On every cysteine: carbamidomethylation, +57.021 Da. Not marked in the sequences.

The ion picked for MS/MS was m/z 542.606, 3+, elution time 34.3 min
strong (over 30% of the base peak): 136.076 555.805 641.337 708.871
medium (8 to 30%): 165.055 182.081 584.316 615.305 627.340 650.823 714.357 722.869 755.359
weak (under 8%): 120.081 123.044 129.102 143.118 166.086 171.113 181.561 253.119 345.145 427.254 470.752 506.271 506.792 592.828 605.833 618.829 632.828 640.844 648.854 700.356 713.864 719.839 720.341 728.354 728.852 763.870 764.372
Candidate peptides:
- VAIERAGRAADGNYY: 99%
Modified residues: none
Calculated mass: 1624.7958 Da
Share of listed intensity explained: 60%
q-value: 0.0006
Species: Homo sapiens
Order taken from the database: I3-R8, A9-D11
Fragment assignments: b(13)++ = 641.337 | imm. Y = 136.076 | b(11)++ = 555.805 | y(1)+ = 182.081 | b(14)++ = 722.869 | y(14)-NH3++ = 755.359 | b(12)++ = 584.316 | b(14)-NH3++ = 714.357 | y(14)++ iso1 = 764.372 | y(14)++ = 763.870 | y(13)++ iso1 = 728.852 | a(2)+ = 143.118 | b(13)-NH3++ = 632.828 | y(13)-NH3++ iso1 = 720.341 | b(2)+ = 171.113 | y(13)++ = 728.354 | y(2)+ = 345.145 | y(13)-NH3++ = 719.839 | b(14)-H2O++ = 713.864 | b(8)++ = 427.254

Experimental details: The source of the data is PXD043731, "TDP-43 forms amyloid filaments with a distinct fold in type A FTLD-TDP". Taxonomy: Homo sapiens. The digestion used chymotrypsin. Note that the data were acquired on Orbitrap Eclipse with HCD fragmentation.